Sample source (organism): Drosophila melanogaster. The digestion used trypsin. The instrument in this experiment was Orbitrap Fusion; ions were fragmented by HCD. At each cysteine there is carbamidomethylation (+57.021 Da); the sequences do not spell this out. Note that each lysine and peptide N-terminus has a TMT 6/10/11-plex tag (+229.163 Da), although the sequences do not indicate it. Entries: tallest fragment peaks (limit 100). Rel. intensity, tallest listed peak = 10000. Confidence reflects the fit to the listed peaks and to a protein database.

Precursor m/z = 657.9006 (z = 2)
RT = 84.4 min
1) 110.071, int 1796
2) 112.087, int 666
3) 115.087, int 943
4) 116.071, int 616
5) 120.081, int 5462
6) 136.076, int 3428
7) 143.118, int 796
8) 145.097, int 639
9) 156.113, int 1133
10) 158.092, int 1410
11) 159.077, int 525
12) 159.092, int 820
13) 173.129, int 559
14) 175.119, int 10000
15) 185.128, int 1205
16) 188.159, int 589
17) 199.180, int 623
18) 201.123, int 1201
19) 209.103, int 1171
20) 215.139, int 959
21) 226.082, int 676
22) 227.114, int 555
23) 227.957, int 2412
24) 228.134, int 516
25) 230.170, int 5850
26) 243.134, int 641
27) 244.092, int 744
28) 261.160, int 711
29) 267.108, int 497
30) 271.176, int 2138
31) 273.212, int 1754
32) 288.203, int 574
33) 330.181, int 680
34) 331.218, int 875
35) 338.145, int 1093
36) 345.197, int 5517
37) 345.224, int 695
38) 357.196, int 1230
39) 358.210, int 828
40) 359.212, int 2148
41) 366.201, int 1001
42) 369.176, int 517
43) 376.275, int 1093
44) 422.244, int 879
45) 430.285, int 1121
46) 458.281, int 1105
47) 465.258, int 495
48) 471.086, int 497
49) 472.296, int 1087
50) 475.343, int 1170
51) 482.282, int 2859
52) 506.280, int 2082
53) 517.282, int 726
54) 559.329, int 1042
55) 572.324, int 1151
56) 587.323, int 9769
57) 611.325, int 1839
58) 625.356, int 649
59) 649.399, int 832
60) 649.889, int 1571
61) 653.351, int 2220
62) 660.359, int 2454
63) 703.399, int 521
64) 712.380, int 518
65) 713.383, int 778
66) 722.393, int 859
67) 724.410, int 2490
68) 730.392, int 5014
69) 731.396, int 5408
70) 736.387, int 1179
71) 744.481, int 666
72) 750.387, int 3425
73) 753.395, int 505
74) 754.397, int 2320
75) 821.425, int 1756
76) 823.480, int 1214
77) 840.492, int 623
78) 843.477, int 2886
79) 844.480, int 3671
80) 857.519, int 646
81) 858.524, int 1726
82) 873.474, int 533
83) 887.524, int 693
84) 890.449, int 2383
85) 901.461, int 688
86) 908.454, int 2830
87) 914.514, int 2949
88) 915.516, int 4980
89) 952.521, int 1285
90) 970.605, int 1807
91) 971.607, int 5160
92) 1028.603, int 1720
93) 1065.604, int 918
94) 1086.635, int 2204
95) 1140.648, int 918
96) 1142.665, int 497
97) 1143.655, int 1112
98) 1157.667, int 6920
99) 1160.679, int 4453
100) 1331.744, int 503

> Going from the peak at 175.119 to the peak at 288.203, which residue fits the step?
Difference 113.084, in line with leucine or isoleucine (L/I) (residue mass 113.084).

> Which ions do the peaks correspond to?
y1 +R (175.119) | y2 +L (288.203) | y8 (857.519) | y9 +L (970.605) | b1 +D (345.197) | b2 +L (458.281) | b3 +N (572.324) | b5 +SA (730.392) | b6 +L (843.477) | b7 +A (914.514) | y1-NH3 (158.092) | y2-NH3 (271.176) | y8-NH3 (840.492) | b5-H2O (712.380) | a2 (430.285) | imm R-NH3 (112.087) | tag ion (230.170)

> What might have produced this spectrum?
DLNSALALLR
Confidence in the match: very strong
Not ruled out: nothing close

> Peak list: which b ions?
b1, b2, b3, b5, b6 and b7.